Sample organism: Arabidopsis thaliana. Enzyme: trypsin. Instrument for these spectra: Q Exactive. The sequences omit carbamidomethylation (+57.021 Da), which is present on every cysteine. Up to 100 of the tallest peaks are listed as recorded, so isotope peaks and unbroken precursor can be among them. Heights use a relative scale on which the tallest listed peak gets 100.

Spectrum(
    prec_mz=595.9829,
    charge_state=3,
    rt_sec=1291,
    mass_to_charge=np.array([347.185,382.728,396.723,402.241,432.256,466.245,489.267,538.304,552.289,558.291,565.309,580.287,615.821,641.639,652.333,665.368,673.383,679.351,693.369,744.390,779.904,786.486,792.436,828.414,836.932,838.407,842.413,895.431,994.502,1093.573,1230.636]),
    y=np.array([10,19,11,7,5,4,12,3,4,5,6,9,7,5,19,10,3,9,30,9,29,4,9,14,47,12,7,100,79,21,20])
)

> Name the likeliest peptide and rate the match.
INAKEHVVGWYSTGPK
Probability: 99%

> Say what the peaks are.
  347.185 b6 2+
  396.723 b7 2+
  402.241 y4
  466.245 b9-NH3 2+
  489.267 y5
  538.304 b5-H2O
  558.291 y15 3+
  615.821 y11 2+
  652.333 y6
  693.369 b6
  744.390 y13 2+
  779.904 y14 2+
  792.436 b7
  828.414 y15-NH3 2+
  836.932 y15 2+
  838.407 y7
  895.431 y8
  994.502 y9
  1093.573 y10
  1230.636 y11